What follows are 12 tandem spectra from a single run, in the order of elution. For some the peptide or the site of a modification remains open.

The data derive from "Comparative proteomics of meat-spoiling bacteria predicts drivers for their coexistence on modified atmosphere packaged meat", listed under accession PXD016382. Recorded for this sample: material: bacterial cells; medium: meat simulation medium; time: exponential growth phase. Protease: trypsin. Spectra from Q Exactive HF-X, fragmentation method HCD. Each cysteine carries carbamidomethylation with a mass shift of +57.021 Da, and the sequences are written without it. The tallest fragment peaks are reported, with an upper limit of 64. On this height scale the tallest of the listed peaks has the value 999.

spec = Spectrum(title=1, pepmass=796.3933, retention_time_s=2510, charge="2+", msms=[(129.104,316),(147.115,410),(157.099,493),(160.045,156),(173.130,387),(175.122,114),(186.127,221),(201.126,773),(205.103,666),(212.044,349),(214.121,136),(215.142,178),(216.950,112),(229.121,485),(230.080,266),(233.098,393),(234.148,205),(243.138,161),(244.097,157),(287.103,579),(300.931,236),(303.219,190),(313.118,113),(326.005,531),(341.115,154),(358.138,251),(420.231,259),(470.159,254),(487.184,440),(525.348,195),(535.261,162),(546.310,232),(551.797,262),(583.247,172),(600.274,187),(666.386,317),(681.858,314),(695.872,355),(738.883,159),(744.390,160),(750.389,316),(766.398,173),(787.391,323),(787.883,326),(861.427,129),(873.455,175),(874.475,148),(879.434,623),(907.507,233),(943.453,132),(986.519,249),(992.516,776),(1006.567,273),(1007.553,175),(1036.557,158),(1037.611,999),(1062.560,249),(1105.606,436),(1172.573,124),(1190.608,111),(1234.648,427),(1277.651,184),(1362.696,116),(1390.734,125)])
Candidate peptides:
1) DNGAEIIESKDWSK [99%]
Modified residues: none | Precursor mass error: +12.2 ppm | Intensity explained: 40% | Backbone bonds with an ion: 12 of 13 | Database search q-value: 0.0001
Interpreted peaks: 129.10 is y1-18; 147.12 is y1; 230.08 is b2; 234.15 is y2; 287.10 is b3; 341.12 is b4-17; 358.14 is b4; 420.23 is y3; 470.16 is b5-17; 487.18 is b5; 535.26 is y4; 583.25 is b6-17; 600.27 is b6; 681.86 is y12^2+; 738.88 is y13^2+; 750.39 is y6; 787.39 is precursor-18^2+; 787.88 is precursor-17^2+; 861.43 is y7-18; 879.43 is y7; 992.52 is y8; 1105.61 is y9; 1234.65 is y10

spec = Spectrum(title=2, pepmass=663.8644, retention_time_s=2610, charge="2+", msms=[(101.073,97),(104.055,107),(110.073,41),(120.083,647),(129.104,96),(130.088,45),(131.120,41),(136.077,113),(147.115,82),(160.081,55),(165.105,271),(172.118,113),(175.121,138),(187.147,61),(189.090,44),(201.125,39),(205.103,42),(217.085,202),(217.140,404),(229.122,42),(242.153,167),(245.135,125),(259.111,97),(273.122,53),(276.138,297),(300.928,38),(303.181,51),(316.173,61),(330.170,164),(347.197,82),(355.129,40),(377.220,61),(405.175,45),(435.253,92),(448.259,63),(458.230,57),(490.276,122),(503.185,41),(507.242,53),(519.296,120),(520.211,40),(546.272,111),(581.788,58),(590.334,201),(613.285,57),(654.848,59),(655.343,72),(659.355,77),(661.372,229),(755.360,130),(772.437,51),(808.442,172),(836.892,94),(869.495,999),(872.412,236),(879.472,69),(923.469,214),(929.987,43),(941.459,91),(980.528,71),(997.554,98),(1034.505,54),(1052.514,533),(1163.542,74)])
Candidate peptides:
1) TDIQPLINEGAR [99%]
Modified residues: none | Precursor mass error: +15.3 ppm | Intensity explained: 29% | Backbone bonds with an ion: 8 of 11 | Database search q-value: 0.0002
Interpreted peaks: 101.07 is imm. Q; 175.12 is y1; 189.09 is a2; 217.09 is b2; 303.18 is y3; 330.17 is b3; 435.25 is y8^2+; 458.23 is b4; 490.28 is y9-18^2+; 546.27 is y5; 655.34 is precursor-17^2+; 659.36 is y6; 772.44 is y7; 869.50 is y8; 980.53 is y9-17; 997.55 is y9
Likely interfering peptide: FQEDFAAAATTR [z=2] - 276.14 is b2; 377.22 is y3; 448.26 is y4; 519.30 is y5; 520.21 is b4; 590.33 is y6; 661.37 is y7; 808.44 is y8; 923.47 is y9; 1052.51 is y10

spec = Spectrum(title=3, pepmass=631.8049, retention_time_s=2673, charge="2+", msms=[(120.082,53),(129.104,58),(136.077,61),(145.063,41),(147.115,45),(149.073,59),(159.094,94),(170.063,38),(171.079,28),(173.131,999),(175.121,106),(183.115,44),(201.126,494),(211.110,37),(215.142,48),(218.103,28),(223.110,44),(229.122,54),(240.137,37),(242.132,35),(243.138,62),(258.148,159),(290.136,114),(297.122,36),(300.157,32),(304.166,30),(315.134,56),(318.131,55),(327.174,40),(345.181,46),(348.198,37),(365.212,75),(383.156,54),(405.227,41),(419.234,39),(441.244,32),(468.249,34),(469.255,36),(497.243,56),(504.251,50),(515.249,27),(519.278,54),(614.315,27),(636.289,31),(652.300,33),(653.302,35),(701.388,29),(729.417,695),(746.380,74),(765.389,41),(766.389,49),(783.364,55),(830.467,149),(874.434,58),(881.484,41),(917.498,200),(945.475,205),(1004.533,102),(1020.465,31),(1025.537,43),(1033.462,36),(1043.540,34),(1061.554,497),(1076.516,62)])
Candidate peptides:
1) WMAQLEAEER [90%]
Modified residues: none | Precursor mass error: +15.1 ppm | Intensity explained: 14% | Backbone bonds with an ion: 7 of 9 | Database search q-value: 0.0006
Interpreted peaks: 159.09 is imm. W; 175.12 is y1; 290.14 is a2; 304.17 is y2; 318.13 is b2; 504.25 is y4; 746.38 is y6; 874.43 is y7; 945.48 is y8; 1076.52 is y9
Likely interfering peptide: SLGSSTPINMVR [z=2] - 201.13 is b2; 258.15 is b3; 345.18 is b4; 519.28 is y4; 729.42 is y6; 830.47 is y7; 917.50 is y8; 1004.53 is y9; 1061.55 is y10

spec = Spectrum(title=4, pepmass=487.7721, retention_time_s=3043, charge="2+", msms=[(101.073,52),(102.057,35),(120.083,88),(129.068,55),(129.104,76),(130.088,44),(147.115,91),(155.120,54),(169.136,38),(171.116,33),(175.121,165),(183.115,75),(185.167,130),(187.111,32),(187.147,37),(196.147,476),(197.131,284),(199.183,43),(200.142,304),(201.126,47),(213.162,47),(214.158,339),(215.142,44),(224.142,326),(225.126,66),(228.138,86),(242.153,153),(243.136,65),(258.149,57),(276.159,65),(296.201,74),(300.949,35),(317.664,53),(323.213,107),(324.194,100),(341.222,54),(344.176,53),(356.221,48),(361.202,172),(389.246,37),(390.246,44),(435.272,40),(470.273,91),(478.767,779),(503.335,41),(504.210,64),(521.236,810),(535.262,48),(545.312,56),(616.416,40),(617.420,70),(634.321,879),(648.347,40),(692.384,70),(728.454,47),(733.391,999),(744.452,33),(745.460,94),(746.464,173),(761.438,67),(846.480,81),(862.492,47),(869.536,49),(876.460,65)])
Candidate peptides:
1) QLVICWR [99%]
Modified residues: only the fixed ones | Precursor mass error: +13.2 ppm | Intensity explained: 61% | Backbone bonds with an ion: 6 of 6 | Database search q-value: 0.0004
Interpreted peaks: 101.07 is a1; 175.12 is y1; 185.17 is LV-28 internal; 213.16 is LV internal; 214.16 is a2; 224.14 is b2-18; 225.13 is b2-17; 242.15 is b2; 317.66 is y4^2+; 323.21 is b3-18; 324.19 is b3-17; 341.22 is b3; 344.18 is y2-17; 361.20 is y2; 478.77 is precursor-18^2+; 504.21 is y3-17; 521.24 is y3; 634.32 is y4; 733.39 is y5; 846.48 is y6
Likely interfering peptide: VDLLCLDK [z=2] - 147.12 is y1; 535.26 is y4; 648.35 is y5; 761.44 is y6; 876.46 is y7

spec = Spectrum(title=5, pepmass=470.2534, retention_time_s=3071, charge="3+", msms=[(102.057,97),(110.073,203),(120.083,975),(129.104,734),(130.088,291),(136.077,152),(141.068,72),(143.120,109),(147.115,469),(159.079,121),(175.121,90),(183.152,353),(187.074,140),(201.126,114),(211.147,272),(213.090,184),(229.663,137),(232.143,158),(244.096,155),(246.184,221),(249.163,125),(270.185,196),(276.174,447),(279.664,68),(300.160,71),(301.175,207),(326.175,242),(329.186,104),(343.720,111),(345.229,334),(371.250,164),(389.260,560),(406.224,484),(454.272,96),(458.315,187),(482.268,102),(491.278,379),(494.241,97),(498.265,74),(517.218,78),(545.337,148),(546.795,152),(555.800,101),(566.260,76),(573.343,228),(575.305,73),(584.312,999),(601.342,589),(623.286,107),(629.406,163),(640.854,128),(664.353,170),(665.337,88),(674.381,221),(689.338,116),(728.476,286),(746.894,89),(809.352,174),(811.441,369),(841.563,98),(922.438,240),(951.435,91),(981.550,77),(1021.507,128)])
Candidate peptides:
1) KMNVSEFDILGR [99%]
Modified residues: none | Precursor mass error: +14.4 ppm | Intensity explained: 18% | Backbone bonds with an ion: 7 of 11 | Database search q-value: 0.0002
Interpreted peaks: 102.06 is imm. E; 120.08 is imm. F; 175.12 is y1; 229.66 is y4^2+; 232.14 is y2; 345.23 is y3; 458.32 is y4; 573.34 is y5; 575.31 is y10^2+; 689.34 is b6; 951.44 is b8
Likely interfering peptide: FKLPDIGEGIHEGEIVK [z=4] - 147.12 is y1; 246.18 is y2; 276.17 is b2; 389.26 is b3; 545.34 is y5; 601.34 is b5; 674.38 is y6; 811.44 is y7; 981.55 is y9

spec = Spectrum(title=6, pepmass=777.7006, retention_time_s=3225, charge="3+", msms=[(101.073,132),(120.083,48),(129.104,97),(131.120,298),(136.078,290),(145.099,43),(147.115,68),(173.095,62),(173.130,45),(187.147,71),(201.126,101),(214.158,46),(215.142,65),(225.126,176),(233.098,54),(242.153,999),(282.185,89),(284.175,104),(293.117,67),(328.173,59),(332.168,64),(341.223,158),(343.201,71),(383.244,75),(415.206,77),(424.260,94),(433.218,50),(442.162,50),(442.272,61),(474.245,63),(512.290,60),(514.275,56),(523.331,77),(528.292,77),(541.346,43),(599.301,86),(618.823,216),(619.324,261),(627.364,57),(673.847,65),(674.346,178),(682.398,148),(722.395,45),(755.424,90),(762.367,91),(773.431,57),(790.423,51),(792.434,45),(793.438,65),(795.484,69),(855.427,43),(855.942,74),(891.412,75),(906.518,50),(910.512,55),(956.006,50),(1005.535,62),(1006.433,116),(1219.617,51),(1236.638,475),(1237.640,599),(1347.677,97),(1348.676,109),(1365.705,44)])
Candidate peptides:
1) AAYETAFKDTNLDEYFNYR [60%]
2) another sequence or form [40%]
Interpreted peaks: 120.08 is imm. F; 136.08 is imm. Y; 599.30 is y4; 762.37 is y5; 891.41 is y6; 1006.43 is y7

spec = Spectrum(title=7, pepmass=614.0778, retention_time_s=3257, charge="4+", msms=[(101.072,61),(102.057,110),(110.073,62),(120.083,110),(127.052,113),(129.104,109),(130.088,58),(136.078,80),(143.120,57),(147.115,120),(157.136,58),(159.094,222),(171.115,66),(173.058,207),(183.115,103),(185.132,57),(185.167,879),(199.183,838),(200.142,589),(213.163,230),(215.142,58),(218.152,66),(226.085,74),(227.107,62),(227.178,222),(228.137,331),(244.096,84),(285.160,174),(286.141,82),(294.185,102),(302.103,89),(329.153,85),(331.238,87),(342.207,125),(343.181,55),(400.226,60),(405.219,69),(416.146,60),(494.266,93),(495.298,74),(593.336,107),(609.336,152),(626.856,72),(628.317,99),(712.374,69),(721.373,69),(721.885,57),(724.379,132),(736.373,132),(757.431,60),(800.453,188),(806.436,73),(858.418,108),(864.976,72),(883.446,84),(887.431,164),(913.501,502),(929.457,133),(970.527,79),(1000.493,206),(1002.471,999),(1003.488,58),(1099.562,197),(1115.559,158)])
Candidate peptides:
1) VIGDENPESFLHIDKAEIDLAK [90%]
Modified residues: none | Precursor mass error: +13.6 ppm | Intensity explained: 37% | Backbone bonds with an ion: 10 of 21 | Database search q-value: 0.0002
Interpreted peaks: 102.06 is imm. E; 110.07 is imm. H; 120.08 is imm. F; 129.10 is y1-18; 130.09 is y1-17; 147.12 is y1; 185.17 is a2; 200.14 is y2-18; 213.16 is b2; 218.15 is y2; 286.14 is IGD internal; 302.10 is GDE internal; 331.24 is y3; 416.15 is GDEN internal; 609.34 is y16^3+; 626.86 is y11^2+; 800.45 is y14^2+; 864.98 is y15^2+; 883.45 is b16^2+; 913.50 is y16^2+; 970.53 is y17^2+
Likely interfering peptide: IIDYMVAEFK [z=2] - 227.18 is b2; 294.19 is y2; 342.21 is b3; 494.27 is y4; 593.34 is y5; 724.38 is y6; 1002.47 is y8; 1115.56 is y9

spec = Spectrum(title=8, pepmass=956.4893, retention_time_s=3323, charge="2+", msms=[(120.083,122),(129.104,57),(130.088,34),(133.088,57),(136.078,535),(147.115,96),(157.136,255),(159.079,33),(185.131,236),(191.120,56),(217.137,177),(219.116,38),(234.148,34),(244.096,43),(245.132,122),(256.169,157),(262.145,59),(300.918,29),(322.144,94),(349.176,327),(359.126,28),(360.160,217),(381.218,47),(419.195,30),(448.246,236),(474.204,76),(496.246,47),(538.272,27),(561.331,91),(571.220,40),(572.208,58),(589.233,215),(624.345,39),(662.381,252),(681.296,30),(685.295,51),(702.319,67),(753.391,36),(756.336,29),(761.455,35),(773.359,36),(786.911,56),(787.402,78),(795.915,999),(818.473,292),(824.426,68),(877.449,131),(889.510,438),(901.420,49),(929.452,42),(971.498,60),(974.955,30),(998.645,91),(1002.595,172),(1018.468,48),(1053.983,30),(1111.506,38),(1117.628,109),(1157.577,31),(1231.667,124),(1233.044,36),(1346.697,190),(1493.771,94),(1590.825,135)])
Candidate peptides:
1) TGYPFDNDIAGVTIVSDK [90%]
Modified residues: none | Precursor mass error: +19.8 ppm | Intensity explained: 82% | Backbone bonds with an ion: 16 of 17 | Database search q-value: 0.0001
Interpreted peaks: 120.08 is imm. F; 129.10 is y1-18; 130.09 is y1-17; 136.08 is imm. Y; 147.12 is y1; 157.14 is IA-28 internal; 159.08 is b2; 185.13 is IA internal; 217.14 is PF-28 internal; 245.13 is PF internal; 262.15 is y2; 322.14 is b3; 349.18 is y3; 360.16 is PFD internal; 419.20 is b4; 448.25 is y4; 474.20 is PFDN internal; 561.33 is y5; 589.23 is PFDND internal; 662.38 is y6; 681.30 is b6; 702.32 is PFDNDI internal; 761.46 is y7; 786.91 is y15-18^2+; 787.40 is y15-17^2+; 795.92 is y15^2+; 818.47 is y8; 877.45 is y16^2+; 889.51 is y9; 1002.60 is y10; 1117.63 is y11; 1231.67 is y12; 1346.70 is y13; 1493.77 is y14; 1590.83 is y15

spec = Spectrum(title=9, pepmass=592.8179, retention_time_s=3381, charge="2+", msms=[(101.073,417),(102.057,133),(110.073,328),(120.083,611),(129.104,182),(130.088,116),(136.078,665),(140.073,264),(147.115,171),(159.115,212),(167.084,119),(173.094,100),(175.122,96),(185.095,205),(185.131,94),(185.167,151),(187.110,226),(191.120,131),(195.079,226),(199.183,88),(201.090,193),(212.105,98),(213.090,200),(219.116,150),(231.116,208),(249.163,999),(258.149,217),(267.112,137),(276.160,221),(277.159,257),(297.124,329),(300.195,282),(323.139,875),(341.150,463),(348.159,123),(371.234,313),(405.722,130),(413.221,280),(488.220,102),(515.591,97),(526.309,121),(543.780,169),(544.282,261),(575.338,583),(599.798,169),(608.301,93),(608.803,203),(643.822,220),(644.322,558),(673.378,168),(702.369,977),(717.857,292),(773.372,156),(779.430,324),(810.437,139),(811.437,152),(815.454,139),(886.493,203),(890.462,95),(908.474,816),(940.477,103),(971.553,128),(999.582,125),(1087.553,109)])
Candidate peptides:
1) YIEGFPVFGR [90%]
Modified residues: none | Precursor mass error: +15.7 ppm | Intensity explained: 28% | Backbone bonds with an ion: 4 of 9 | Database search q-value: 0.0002
Interpreted peaks: 102.06 is imm. E; 120.08 is imm. F; 136.08 is imm. Y; 175.12 is y1; 249.16 is a2; 277.16 is b2; 575.34 is y5; 779.43 is y7; 890.46 is y8-18; 908.47 is y8

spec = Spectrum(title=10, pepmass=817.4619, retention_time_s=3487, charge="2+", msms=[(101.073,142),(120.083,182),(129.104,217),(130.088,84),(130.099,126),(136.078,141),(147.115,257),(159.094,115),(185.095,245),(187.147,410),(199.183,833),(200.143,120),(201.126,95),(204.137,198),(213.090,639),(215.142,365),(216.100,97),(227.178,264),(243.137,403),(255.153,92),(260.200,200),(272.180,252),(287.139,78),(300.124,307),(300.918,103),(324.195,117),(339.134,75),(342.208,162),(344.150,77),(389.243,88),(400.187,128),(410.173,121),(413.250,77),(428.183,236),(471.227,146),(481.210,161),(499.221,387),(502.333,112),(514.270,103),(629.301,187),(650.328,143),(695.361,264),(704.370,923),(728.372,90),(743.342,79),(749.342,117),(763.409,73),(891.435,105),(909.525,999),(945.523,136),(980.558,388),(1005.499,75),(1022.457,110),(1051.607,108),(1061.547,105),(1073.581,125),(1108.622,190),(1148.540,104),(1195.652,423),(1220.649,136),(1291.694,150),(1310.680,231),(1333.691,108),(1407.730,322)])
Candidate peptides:
1) LIPDSGAAPFYLEIK [90%]
Modified residues: none | Precursor mass error: +20.1 ppm | Intensity explained: 67% | Backbone bonds with an ion: 10 of 14 | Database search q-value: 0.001
Interpreted peaks: 120.08 is imm. F; 129.10 is y1-18; 130.09 is y1-17; 136.08 is imm. Y; 147.12 is y1; 185.10 is PD-28 internal; 199.18 is a2; 213.09 is PD internal; 215.14 is LE-28 internal; 216.10 is SGA internal; 227.18 is b2; 243.14 is LE internal; 260.20 is y2; 287.14 is SGAA internal; 300.12 is PDS internal; 389.24 is y3; 428.18 is PDSGA internal; 499.22 is PDSGAA internal; 502.33 is y4; 650.33 is PFYLE internal; 695.36 is y13-18^2+; 704.37 is y13^2+; 763.41 is PFYLEI internal; 909.53 is y7; 980.56 is y8; 1108.62 is y10; 1195.65 is y11; 1310.68 is y12; 1407.73 is y13

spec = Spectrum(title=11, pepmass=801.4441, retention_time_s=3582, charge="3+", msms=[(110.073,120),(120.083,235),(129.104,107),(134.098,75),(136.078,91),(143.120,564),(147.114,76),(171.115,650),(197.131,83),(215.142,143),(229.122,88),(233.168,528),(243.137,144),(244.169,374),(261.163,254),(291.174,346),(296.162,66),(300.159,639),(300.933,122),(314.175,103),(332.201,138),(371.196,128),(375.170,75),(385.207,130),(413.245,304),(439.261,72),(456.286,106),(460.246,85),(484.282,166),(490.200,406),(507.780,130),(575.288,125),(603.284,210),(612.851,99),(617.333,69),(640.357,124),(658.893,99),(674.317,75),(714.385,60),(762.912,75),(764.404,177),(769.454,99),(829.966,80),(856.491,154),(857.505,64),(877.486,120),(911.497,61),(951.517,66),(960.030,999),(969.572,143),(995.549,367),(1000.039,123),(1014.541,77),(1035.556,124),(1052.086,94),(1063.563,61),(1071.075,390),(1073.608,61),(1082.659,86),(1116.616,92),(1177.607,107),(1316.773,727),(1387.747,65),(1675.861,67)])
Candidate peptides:
1) AVELAPYNDIPHLLSPVISEPK [90%]
Modified residues: none | Precursor mass error: +8.8 ppm | Intensity explained: 68% | Backbone bonds with an ion: 14 of 21 | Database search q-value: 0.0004
Interpreted peaks: 110.07 is imm. H; 129.10 is y1-18; 136.08 is imm. Y; 143.12 is a2; 147.11 is y1; 171.12 is b2; 197.13 is PV internal; 215.14 is EL-28 internal; 229.12 is VE internal; 243.14 is EL internal; 244.17 is y2; 296.16 is ELA-18 internal; 300.16 is b3; 314.18 is ELA internal; 375.17 is PYN internal; 413.25 is b4; 456.29 is a5; 460.25 is y4; 484.28 is b5; 490.20 is PYND internal; 603.28 is PYNDI internal; 658.89 is y12^2+; 769.45 is y7; 829.97 is y15^2+; 856.49 is y8; 911.50 is y16^2+; 951.52 is y17-17^2+; 960.03 is y17^2+; 969.57 is y9; 995.55 is y18^2+; 1052.09 is y19^2+; 1071.08 is b20-18^2+; 1082.66 is y10; 1116.62 is y20^2+; 1316.77 is y12

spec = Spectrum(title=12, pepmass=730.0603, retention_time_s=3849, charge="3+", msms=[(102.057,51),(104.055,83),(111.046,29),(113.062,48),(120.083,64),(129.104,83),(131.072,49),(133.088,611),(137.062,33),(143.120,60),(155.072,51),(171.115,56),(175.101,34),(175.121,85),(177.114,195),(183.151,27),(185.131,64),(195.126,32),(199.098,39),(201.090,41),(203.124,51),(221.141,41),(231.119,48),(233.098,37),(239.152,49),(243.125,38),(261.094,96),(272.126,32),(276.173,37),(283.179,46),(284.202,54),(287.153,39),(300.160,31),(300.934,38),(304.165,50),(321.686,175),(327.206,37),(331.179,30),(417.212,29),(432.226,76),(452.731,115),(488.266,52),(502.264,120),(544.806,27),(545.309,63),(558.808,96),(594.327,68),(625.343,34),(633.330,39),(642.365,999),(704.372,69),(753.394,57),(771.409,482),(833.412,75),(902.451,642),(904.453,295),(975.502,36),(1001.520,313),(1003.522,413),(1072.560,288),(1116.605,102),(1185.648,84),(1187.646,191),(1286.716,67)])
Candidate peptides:
1) FKEDLAEAVIAVMEPIQER [99%]
Modified residues: none | Precursor mass error: +15.8 ppm | Intensity explained: 78% | Backbone bonds with an ion: 15 of 18 | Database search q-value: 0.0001
Interpreted peaks: 102.06 is imm. E; 104.06 is imm. M; 120.08 is imm. F; 143.12 is AV-28 internal; 171.12 is AV internal; 175.12 is y1; 185.13 is LA internal; 201.09 is AE internal; 203.12 is VM-28 internal; 231.12 is VM internal; 233.10 is ME-28 internal; 261.09 is ME internal; 272.13 is AEA internal; 276.17 is b2; 284.20 is AVI internal; 300.16 is DLA internal; 304.17 is y2; 321.69 is y5^2+; 417.21 is b7^2+; 432.23 is y3; 452.73 is b8^2+; 502.26 is b9^2+; 545.31 is y4; 558.81 is b10^2+; 594.33 is b11^2+; 625.34 is y5-17; 633.33 is b5; 642.37 is y5; 704.37 is b6; 753.39 is y6-18; 771.41 is y6; 833.41 is b7; 902.45 is y7; 904.45 is b8; 1001.52 is y8; 1003.52 is b9; 1072.56 is y9; 1116.61 is b10; 1185.65 is y10; 1187.65 is b11; 1286.72 is b12